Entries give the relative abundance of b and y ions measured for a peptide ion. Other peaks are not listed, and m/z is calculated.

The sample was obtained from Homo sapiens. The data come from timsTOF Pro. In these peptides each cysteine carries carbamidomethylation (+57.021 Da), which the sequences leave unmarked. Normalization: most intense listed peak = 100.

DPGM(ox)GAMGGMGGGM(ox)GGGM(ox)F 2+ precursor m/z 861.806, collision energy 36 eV
213.087	41	b2
270.108	53	b3
313.122	34	y2
370.143	47	y3
417.144	53	b4
427.165	37	y4
474.165	25	b5
484.186	22	y5
545.202	100	b6
631.221	36	y6
676.243	56	b7
688.243	24	y7
733.264	31	b8
745.264	34	y8
790.286	27	b9
802.286	61	y9
921.326	25	b10
933.326	31	y10
978.348	24	b11
990.348	19	y11
1035.369	40	b12
1047.369	14	y12
1092.391	20	b13
1178.410	14	y13
1239.426	5	b14
1296.448	35	b15
1306.468	23	y15
1353.469	51	b16

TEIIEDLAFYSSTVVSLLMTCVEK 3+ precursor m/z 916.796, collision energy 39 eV
231.098	70	b2
344.182	82	b3
880.427	15	y7
1032.525	100	b9

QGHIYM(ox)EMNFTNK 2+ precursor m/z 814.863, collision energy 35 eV
261.156	100	y2
599.294	21	b5
746.329	42	b6
875.372	66	b7
883.398	23	y7

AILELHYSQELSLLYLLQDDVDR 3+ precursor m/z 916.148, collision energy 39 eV
374.167	64	y6++
389.214	46	y3
430.709	77	y7++
504.241	77	y4
528.280	32	b9++
540.339	58	b5
592.801	48	b10++
619.268	83	y5
649.343	26	b11++
681.867	52	y11++
692.859	100	b12++
725.383	28	y12++
747.327	48	y6
749.401	45	b13++
805.943	97	b14++
840.461	21	b7
860.411	41	y7
887.475	27	b15++
927.493	58	b8
973.495	62	y8
1000.559	79	b17++
1055.552	95	b9
1104.053	6	y18++
1136.558	46	y9
1184.595	14	b10
1249.642	27	y10
1362.726	24	y11

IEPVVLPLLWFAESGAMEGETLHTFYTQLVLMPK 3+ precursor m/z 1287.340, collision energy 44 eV
439.255	53	b4
488.290	100	y4
538.324	91	b5
651.408	57	b6
670.868	12	y11++

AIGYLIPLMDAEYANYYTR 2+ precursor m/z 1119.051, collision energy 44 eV
242.150	22	b3
405.213	9	b4
439.230	19	y3
518.297	100	b5
602.293	14	y4
631.381	68	b6
716.336	9	y5
728.434	18	b7
787.373	21	y6
841.518	20	b8
972.559	14	b9
1150.516	12	y9
1265.543	15	y10
1287.665	19	b12
1606.721	14	y13

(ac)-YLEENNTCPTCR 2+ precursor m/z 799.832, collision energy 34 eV
577.250	66	b4
691.293	29	b5
794.328	96	y6
908.371	47	y7
1022.414	100	y8

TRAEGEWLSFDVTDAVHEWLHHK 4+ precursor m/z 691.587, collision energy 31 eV
284.172	47	y2
421.231	17	y3
458.236	33	b4
493.751	54	y7++
515.257	54	b5
515.751	54	b9++
534.315	30	y4
578.804	40	y9++
636.318	88	y10++
644.300	70	b6
686.841	100	y11++
720.394	19	y5
736.376	38	y12++
793.889	36	y13++
830.379	77	b7
849.437	53	y6
867.423	52	y14++
910.939	32	y15++
943.463	15	b8
986.495	21	y7
1030.495	14	b9
1060.521	23	y17++
1085.564	32	y8
1156.601	22	y9
1177.564	5	b10
1372.676	20	y11

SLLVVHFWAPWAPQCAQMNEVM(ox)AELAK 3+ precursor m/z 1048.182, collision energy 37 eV
218.150	100	y2
331.234	63	y3
512.344	44	b5
531.314	44	y5
575.824	60	b10++
668.864	88	b11++
675.823	58	y12++
678.349	51	y6
704.382	44	b12++
755.839	42	y13++
777.417	68	y7
816.938	65	b14++
868.394	50	y15++
896.953	47	b15++
903.913	52	y16++
906.460	27	y8
982.551	28	b8
996.501	43	b17++
1020.503	30	y9
1045.479	32	y18++
1053.588	12	b9
1080.997	73	y19++
1119.043	38	b19++
1151.543	12	y10
1279.602	30	y11
1336.720	50	b11
1350.639	41	y12

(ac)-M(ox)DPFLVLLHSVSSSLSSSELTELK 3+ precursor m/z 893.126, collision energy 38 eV
305.080	39	b2
402.133	20	b3
490.287	71	y4
549.201	100	b4
562.794	87	b9++
597.317	92	y11++
603.371	59	y5
655.844	75	b11++
662.285	41	b5
732.414	54	y6
761.354	68	b6
786.392	13	b14++
819.446	28	y7
874.438	21	b7
886.450	38	b16++
906.478	53	y8
959.012	7	y18++
987.522	20	b8
993.510	43	y9
1008.547	71	y19++
1065.089	45	y20++
1106.594	20	y10
1187.149	96	y22++
1193.626	26	y11
1244.663	59	y23++
1280.658	27	y12
1310.681	26	b11
1367.690	21	y13

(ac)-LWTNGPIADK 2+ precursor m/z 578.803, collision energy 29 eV
342.181	100	b2
543.314	29	y5
614.293	50	b5
711.346	5	b6
824.430	23	b7

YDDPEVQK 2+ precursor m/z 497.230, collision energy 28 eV
275.171	40	y2
279.098	51	b2
374.240	36	y3
394.124	35	b3
503.282	29	y4
600.335	57	y5
620.220	38	b5
715.362	100	y6
830.389	19	y7

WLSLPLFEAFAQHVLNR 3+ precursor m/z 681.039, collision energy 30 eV
402.246	55	y3
528.291	89	y9++
638.373	24	y5
666.346	87	y11++
771.415	95	y13++
827.957	57	y14++
871.473	100	y15++
1055.574	34	y9
1184.617	68	y10
1331.686	20	y11

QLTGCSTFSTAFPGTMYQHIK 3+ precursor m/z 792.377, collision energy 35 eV
410.213	99	y6++
560.250	46	b5
647.282	77	b6
697.350	100	y12++
814.401	79	y14++
819.418	86	y6
895.398	82	b8